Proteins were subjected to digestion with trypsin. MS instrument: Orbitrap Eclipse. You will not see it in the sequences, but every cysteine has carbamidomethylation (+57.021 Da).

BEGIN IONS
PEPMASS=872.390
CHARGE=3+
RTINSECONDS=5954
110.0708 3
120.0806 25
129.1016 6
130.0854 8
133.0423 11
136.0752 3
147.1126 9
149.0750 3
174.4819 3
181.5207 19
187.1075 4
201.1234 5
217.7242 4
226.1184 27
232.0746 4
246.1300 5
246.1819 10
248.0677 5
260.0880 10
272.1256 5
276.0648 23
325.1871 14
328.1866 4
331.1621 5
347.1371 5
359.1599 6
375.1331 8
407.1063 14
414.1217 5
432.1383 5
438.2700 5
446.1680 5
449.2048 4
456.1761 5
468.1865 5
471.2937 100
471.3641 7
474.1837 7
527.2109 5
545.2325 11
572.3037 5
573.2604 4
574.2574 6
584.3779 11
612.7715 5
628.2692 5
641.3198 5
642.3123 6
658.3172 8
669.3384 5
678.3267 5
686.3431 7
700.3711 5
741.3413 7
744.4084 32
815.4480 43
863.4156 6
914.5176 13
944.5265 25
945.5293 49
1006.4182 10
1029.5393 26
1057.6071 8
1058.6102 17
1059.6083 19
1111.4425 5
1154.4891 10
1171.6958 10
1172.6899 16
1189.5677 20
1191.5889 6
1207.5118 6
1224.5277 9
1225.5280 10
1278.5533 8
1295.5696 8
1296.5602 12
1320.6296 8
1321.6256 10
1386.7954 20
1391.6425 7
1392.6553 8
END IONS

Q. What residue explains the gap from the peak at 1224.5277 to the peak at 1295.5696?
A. Subtraction gives 71.0419, which matches the residue mass of alanine (A) (71.0371).

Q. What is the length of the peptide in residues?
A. The peptide has 24 residues.

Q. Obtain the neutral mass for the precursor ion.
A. Using (m/z − 1.00728) × 3, the mass is 2614.148 Da.

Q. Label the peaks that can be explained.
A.
120.0806	imm. F
129.1016	y1-H2O
130.0854	y1-NH3
133.0423	imm. C(cam)
147.1126	y1
201.1234	b2
246.1819	y2
325.1871	int PQV
375.1331	int CDV
407.1063	int MCD
438.2700	int LPQV
446.1680	int CDVA
471.2937	y4
527.2109	b6-H2O
584.3779	y5
658.3172	b7
741.3413	b8-H2O
744.4084	y6
815.4480	y7
914.5176	y8
1006.4182	b10
1029.5393	y9
1189.5677	y10
1224.5277	b12
1225.5280	b12 iso1
1295.5696	b13
1320.6296	y11
1321.6256	y11 iso1
1391.6425	y12
1392.6553	y12 iso1

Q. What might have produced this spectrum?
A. ISGDGDLTSCFAAMCDVACLPQVK (confidence 0.99)
Probable second peptide in the scan: SDGVDVLLPTICVLNK, 2+, precursor 871.97. Ions: b3 260.0880, b4 359.1599, b5 474.1837, y8 944.5265, y9 1057.6071